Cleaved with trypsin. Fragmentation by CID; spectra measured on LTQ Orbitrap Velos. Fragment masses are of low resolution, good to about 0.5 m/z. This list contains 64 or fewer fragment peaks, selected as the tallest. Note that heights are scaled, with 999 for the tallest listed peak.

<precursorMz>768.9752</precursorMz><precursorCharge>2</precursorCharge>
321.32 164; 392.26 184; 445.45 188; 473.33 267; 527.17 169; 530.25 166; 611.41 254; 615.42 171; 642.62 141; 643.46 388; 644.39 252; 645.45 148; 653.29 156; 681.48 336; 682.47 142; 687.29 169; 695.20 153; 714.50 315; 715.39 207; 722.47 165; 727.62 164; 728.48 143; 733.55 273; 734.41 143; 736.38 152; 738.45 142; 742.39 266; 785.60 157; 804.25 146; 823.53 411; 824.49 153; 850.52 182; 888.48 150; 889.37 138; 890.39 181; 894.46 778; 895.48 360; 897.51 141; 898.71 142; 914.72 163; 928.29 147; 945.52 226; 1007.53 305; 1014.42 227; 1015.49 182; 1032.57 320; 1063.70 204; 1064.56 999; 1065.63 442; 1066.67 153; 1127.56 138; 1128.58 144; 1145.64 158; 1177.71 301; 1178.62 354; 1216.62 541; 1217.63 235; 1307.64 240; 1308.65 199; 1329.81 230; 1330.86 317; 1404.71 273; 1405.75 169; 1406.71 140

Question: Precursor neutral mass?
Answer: 1535.936 Da, calculated as (m/z − 1.00728) × 2.

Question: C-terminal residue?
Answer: Lysine, K.

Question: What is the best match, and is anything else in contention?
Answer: K(+4.03)GGLIGLAAC(+57.02)SIALGK(+4.03)
Certainty: high

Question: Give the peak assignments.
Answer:
y3	321.32
y4	392.26
b5	473.33
b6	530.25
a7	615.42
b7	643.46
b8	714.50
b9	785.60
y8	823.53
y8 M+1	824.49
y9	894.46
y9 M+1	895.48
b10	945.52
y10	1007.53
b11	1032.57
y11	1064.56
y11 M+1	1065.63
b12-H2O	1127.56
b12-NH3	1128.58
b12	1145.64
y12	1177.71
b13	1216.62
b13 M+1	1217.63
b14	1329.81
y15	1404.71
y15 M+1	1405.75